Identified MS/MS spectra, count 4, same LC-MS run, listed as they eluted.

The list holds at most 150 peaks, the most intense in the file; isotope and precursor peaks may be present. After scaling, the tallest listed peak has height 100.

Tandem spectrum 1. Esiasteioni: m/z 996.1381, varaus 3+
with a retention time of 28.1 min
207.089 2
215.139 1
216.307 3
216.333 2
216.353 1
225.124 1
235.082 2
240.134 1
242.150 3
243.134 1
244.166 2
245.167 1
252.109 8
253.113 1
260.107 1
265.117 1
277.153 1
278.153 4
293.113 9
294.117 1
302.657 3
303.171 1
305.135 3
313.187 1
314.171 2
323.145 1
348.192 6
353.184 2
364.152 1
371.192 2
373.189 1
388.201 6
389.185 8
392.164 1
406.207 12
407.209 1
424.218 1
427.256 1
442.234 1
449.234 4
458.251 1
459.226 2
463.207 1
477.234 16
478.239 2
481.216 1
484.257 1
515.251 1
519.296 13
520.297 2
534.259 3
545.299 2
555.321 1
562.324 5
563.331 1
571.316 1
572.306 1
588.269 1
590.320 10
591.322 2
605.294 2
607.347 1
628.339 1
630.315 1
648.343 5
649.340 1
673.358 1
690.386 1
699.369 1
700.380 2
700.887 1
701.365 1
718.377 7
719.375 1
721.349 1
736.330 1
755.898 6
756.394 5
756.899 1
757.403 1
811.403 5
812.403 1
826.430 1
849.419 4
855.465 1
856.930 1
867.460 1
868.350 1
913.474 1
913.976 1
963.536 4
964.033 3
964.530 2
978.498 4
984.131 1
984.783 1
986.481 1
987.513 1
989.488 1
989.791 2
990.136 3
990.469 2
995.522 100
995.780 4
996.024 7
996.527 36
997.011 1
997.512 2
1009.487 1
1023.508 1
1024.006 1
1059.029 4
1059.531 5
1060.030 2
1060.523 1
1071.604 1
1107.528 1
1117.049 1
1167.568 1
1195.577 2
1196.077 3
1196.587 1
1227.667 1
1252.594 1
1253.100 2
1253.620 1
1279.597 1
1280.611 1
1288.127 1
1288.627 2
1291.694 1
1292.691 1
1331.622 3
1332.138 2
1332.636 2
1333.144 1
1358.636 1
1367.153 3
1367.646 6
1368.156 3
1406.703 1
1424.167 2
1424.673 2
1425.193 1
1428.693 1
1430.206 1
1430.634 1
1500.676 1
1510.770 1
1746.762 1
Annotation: 458.251 -> y3; 1510.770 -> y14; 755.898 -> y14^2; 856.930 -> y16^2; 913.474 -> y17^2; 1023.508 -> y19^2; 1059.029 -> y20^2; 1195.577 -> y23^2; 1252.594 -> y24^2; 1288.127 -> y25^2; 1331.622 -> y26^2; 1367.153 -> y27^2; 1424.167 -> y28^2; 252.109 -> b2; 323.145 -> b3; 481.216 -> b5; 868.350 -> b9; 826.430 -> y7-NH3; 986.481 -> y18-NH3^2; 1107.528 -> y21-H2O^2; 1279.597 -> y25-NH3^2; 1358.636 -> y27-NH3^2; 235.082 -> b2-NH3; 305.135 -> b3-H2O; 392.164 -> b4-H2O; 463.207 -> b5-H2O; 989.791 -> p-NH3^3; 253.113 -> b2 iso1; 756.394 -> y14^2 iso1; 756.899 -> y14^2 iso2; 757.403 -> y14^2 iso3; 913.976 -> y17^2 iso1; 1024.006 -> y19^2 iso1; 1059.531 -> y20^2 iso1; 1060.030 -> y20^2 iso2; 1060.523 -> y20^2 iso3; 1196.077 -> y23^2 iso1; 1196.587 -> y23^2 iso2; 1253.100 -> y24^2 iso1; 1288.627 -> y25^2 iso1; 1367.646 -> y27^2 iso1; 1368.156 -> y27^2 iso2; 1424.673 -> y28^2 iso1
Candidate: HNASANGTDAGYLSDSSLAAHTASARPWR isolated at M+2 - strong, 90%
Calculated mass: 2983.3921 Da
Explained intensity: 18%
Source protein: Adducin related protein (EmuJ_000830600, A0A068YEQ8)

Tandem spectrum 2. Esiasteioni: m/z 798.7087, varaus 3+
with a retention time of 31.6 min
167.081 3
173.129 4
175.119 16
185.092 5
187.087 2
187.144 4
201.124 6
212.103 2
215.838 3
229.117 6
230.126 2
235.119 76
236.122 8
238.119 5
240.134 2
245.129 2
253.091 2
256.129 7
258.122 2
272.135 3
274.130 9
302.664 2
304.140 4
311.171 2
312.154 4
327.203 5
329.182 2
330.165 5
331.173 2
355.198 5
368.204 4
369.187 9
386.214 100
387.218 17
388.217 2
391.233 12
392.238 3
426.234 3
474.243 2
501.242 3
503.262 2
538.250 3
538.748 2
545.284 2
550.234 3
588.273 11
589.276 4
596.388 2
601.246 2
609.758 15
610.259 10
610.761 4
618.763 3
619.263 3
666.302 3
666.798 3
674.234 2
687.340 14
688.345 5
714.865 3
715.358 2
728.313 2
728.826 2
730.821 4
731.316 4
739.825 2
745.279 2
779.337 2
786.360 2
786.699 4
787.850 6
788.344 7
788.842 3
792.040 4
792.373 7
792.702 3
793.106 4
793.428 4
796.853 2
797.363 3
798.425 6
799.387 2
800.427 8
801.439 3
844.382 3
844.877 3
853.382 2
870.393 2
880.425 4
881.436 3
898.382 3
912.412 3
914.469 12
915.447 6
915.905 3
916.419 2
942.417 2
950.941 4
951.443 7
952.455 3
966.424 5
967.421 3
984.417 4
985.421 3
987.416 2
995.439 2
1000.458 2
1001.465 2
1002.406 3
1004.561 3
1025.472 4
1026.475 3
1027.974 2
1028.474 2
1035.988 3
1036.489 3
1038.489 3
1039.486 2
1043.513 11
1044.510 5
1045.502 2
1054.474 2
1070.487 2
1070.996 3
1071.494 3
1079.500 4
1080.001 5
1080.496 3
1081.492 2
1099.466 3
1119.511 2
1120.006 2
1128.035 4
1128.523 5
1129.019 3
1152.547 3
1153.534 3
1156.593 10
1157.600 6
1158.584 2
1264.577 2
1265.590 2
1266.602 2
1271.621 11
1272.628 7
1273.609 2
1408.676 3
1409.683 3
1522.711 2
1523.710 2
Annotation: 175.119 -> y1; 386.214 -> y3; 501.242 -> y4; 588.273 -> y5; 687.340 -> y6; 800.427 -> y7; 914.469 -> y8; 1043.513 -> y9; 1156.593 -> y10; 1271.621 -> y11; 1408.676 -> y12; 1522.711 -> y13; 950.941 -> y16^2; 1000.458 -> y17^2; 1035.988 -> y18^2; 1079.500 -> y19^2; 1128.035 -> y20^2; 235.119 -> b2; 870.393 -> b8; 618.763 -> b11^2; 739.825 -> b13^2; 796.853 -> b14^2; 853.382 -> b15^2; 272.135 -> y2-NH3; 368.204 -> y3-H2O; 369.187 -> y3-NH3; 942.417 -> y16-NH3^2; 1070.487 -> y19-H2O^2; 1119.511 -> y20-NH3^2; 304.140 -> b3-H2O; 474.243 -> b5-H2O; 545.284 -> b6-H2O; 966.424 -> b9-H2O; 609.758 -> b11-H2O^2; 666.302 -> b12-H2O^2; 730.821 -> b13-H2O^2; 731.316 -> b13-NH3^2; 787.850 -> b14-H2O^2; 788.344 -> b14-NH3^2; 844.382 -> b15-H2O^2; 995.439 -> b18-NH3^2; 792.040 -> p-H2O^3; 792.373 -> p-NH3^3; 167.081 -> int PS-H2O; 185.092 -> int PS; 201.124 -> int DL-CO; 212.103 -> int PN; 229.117 -> int DL; 238.119 -> int PSA-H2O; 253.091 -> int HD; 256.129 -> int PSA; 327.203 -> int NLV; 329.182 -> int SAVA; 355.198 -> int PSAV; 426.234 -> int PSAVA; 236.122 -> b2 iso1; 387.218 -> y3 iso1; 388.217 -> y3 iso2; 589.276 -> y5 iso1; 610.259 -> b11-H2O^2 iso1; 610.761 -> b11-H2O^2 iso2; 619.263 -> b11^2 iso1; 666.798 -> b12-H2O^2 iso1; 688.345 -> y6 iso1; 788.842 -> b14-NH3^2 iso1; 792.702 -> p-NH3^3 iso1; 844.877 -> b15-H2O^2 iso1; 951.443 -> y16^2 iso1; 967.421 -> b9-H2O iso1; 1036.489 -> y18^2 iso1; 1044.510 -> y9 iso1; 1070.996 -> y19-H2O^2 iso1; 1071.494 -> y19-H2O^2 iso2; 1080.001 -> y19^2 iso1; 1080.496 -> y19^2 iso2; 1120.006 -> y20-NH3^2 iso1; 1157.600 -> y10 iso1; 1272.628 -> y11 iso1; 1409.683 -> y12 iso1; 1523.710 -> y13 iso1
Candidate: HPSAVAFC(+57.02)NHDLENLVSDPNR isolated at M+2 - very strong, 99%
Calculated mass: 2391.1026 Da
Explained intensity: 73%
Source protein: Coatomer subunit gamma (EmuJ_000129600, A0A087VZ69)

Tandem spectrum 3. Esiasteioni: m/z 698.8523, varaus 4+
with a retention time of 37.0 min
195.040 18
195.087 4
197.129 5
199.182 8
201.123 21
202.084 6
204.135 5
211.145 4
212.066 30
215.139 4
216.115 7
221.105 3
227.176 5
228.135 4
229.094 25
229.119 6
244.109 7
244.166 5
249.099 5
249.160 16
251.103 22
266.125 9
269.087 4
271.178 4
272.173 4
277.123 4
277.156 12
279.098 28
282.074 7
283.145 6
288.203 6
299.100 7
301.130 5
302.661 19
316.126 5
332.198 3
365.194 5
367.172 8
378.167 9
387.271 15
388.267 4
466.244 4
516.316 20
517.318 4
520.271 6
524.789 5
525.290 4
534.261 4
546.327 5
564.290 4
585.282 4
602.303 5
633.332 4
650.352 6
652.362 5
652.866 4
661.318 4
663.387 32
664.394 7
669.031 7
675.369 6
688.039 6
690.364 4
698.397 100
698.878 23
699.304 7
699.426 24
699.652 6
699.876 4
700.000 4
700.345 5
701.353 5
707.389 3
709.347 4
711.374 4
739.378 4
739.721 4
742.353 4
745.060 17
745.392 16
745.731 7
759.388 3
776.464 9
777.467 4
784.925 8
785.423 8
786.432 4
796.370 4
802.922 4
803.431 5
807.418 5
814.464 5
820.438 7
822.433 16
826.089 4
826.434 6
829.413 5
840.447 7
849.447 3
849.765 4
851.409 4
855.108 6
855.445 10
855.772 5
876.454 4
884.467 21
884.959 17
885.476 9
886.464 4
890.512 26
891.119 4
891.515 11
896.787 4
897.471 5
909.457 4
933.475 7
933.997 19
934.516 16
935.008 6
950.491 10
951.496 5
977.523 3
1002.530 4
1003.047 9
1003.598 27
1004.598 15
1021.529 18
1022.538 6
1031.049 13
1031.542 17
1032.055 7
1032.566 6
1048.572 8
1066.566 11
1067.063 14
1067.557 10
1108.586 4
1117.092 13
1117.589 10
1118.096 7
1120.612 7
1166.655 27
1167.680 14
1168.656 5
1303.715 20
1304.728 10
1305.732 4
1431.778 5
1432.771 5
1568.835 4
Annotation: 288.203 -> y2; 387.271 -> y3; 516.316 -> y4; 663.387 -> y5; 332.198 -> y5^2; 776.464 -> y6; 890.512 -> y7; 1003.598 -> y8; 1166.655 -> y9; 1303.715 -> y10; 652.362 -> y10^2; 1431.778 -> y11; 1568.835 -> y12; 784.925 -> y12^2; 884.467 -> y14^2; 933.997 -> y15^2; 1002.530 -> y16^2; 1031.049 -> y17^2; 1066.566 -> y18^2; 711.374 -> y18^3; 1117.092 -> y19^2; 745.060 -> y19^3; 826.089 -> y21^3; 855.108 -> y22^3; 229.094 -> b2; 316.126 -> b3; 271.178 -> y2-NH3; 707.389 -> y11-H2O^2; 840.447 -> y13-NH3^2; 1108.586 -> y19-NH3^2; 212.066 -> b2-NH3; 299.100 -> b3-NH3; 195.087 -> int GH; 201.123 -> int EV-CO; 202.084 -> int NS; 216.115 -> int GW-CO; 228.135 -> int LN; 229.119 -> int EV; 244.109 -> int GW; 249.160 -> int YL-CO; 266.125 -> int QH; 277.156 -> int YL; 301.130 -> int HY; 365.194 -> int AGHV; 367.172 -> int TAGH; 517.318 -> y4 iso1; 652.866 -> y10^2 iso1; 664.394 -> y5 iso1; 745.392 -> y19^3 iso1; 745.731 -> y19^3 iso2; 777.467 -> y6 iso1; 785.423 -> y12^2 iso1; 855.445 -> y22^3 iso1; 855.772 -> y22^3 iso2; 891.515 -> y7 iso1; 1004.598 -> y8 iso1; 1031.542 -> y17^2 iso1; 1067.063 -> y18^2 iso1; 1067.557 -> y18^2 iso2; 1117.589 -> y19^2 iso1; 1118.096 -> y19^2 iso2; 1304.728 -> y10 iso1; 1305.732 -> y10 iso2; 1432.771 -> y11 iso1
Candidate: NNSGWTAGHVAQHQHYLNIFEVLR isolated at M+1 - very strong, 99%
Calculated mass: 2790.3739 Da
Explained intensity: 50%
Source protein: Ankyrin: unc (EmuJ_001107000, A0A068YJ55)

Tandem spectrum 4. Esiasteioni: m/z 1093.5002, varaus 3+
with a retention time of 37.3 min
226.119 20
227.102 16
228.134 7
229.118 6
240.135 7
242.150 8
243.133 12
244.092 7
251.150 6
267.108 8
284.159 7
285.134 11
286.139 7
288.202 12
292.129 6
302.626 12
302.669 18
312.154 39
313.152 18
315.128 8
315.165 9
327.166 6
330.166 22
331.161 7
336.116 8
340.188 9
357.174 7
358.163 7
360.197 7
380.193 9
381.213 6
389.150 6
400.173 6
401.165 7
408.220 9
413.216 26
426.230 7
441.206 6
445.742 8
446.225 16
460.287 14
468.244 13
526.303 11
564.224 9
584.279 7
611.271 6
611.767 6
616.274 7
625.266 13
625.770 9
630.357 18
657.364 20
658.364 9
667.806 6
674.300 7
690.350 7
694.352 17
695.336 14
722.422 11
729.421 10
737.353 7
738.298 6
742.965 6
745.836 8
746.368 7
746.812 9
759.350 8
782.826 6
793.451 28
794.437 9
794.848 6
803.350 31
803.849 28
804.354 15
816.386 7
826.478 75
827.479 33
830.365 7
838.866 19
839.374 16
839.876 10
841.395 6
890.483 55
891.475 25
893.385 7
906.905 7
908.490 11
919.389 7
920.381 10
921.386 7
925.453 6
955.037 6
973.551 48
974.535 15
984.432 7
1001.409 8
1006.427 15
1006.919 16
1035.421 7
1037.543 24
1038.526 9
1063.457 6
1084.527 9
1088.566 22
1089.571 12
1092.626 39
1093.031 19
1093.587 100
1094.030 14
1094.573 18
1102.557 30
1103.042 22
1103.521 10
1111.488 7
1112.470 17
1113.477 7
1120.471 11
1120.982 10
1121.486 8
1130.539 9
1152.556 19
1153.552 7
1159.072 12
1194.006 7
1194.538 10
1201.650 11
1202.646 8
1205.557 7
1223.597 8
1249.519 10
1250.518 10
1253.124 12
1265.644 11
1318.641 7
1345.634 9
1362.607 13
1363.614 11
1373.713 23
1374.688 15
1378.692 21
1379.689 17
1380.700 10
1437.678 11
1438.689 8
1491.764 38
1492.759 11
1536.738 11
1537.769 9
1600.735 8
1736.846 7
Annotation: 288.202 -> y2; 460.287 -> y4; 694.352 -> y6; 890.483 -> y8; 445.742 -> y8^2; 1037.543 -> y9; 1152.556 -> y10; 1265.644 -> y11; 1437.678 -> y13; 330.166 -> b3; 1112.470 -> b9; 1249.519 -> b10; 625.266 -> b10^2; 1362.607 -> b11; 745.836 -> b12^2; 803.350 -> b13^2; 838.866 -> b14^2; 1006.427 -> b17^2; 1120.471 -> b19^2; 1194.006 -> b20^2; 630.357 -> y6-CH4SO; 729.421 -> y7-CH4SO; 826.478 -> y8-CH4SO; 1088.566 -> y10-CH4SO; 1201.650 -> y11-CH4SO; 312.154 -> b3-H2O; 794.848 -> b13-NH3^2; 830.365 -> b14-NH3^2; 1111.488 -> b19-H2O^2; 284.159 -> int PVS; 286.139 -> int GDL; 292.129 -> int AYG; 315.128 -> int QDA; 336.116 -> int YGD; 357.174 -> int LQD; 401.165 -> int GDLD; 625.770 -> b10^2 iso1; 803.849 -> b13^2 iso1; 804.354 -> b13^2 iso2; 827.479 -> y8-CH4SO iso1; 839.374 -> b14^2 iso1; 839.876 -> b14^2 iso2; 1089.571 -> y10-CH4SO iso1; 1113.477 -> b9 iso1; 1120.982 -> b19^2 iso1; 1121.486 -> b19^2 iso2; 1153.552 -> y10 iso1; 1202.646 -> y11-CH4SO iso1; 1250.518 -> b10 iso1; 1363.614 -> b11 iso1; 1438.689 -> y13 iso1
Candidate: LSELEDC(+57.02)HQHLQDAYGDLDFPVSM(+15.99)ATLR isolated at M+2 - very strong, 99%
Calculated mass: 3275.4863 Da
Explained intensity: 39%
Source protein: Alpha actinin sarcomeric (EmuJ_000856100, A0A068Y8Y2)

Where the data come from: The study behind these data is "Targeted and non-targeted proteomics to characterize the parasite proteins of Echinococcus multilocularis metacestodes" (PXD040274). Organism: Echinococcus multilocularis. Conditions of this sample: material: metacestode vesicle tissue; method: nanoLC C18, Q Exactive, data-dependent label-free. Cleavage enzyme: trypsin. Fragmentation = HCD.